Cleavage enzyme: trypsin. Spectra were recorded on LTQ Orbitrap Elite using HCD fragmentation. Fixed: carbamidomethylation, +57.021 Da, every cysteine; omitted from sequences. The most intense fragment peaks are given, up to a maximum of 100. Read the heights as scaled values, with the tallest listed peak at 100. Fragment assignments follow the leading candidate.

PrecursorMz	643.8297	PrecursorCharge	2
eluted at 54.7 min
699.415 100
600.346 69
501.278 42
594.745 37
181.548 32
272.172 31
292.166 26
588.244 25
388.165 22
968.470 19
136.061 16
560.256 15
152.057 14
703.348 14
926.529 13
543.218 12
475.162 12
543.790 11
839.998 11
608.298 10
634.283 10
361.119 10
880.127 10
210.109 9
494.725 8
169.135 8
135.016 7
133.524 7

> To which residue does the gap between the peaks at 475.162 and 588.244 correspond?
That is a gap of 113.082, so it matches leucine or isoleucine (L/I) (residue mass 113.084).

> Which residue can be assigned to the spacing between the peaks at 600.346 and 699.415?
Delta = 99.069; match: valine (V) (residue mass 99.068).

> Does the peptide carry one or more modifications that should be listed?
Modifications to report: none.

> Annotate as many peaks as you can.
y2 +PR: 272.172
y4 +TQ: 501.278
y5 +V: 600.346
y6 +V: 699.415
y9(2+) +CNI: 543.790
b3 +AEC: 361.119
b4 +N: 475.162
b5 +I: 588.244
y5-NH3(2+): 292.166
internal CNI: 388.165

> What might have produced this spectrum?
AECNIVVTQPR
Probability correct: 99%
Next best: none found

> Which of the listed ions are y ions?
y2, y4, y5, y6 and y9.

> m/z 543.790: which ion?
The m/z 543.790 peak is y9(2+), meaning the last 9 residues (CNIVVTQPR), charge 2+.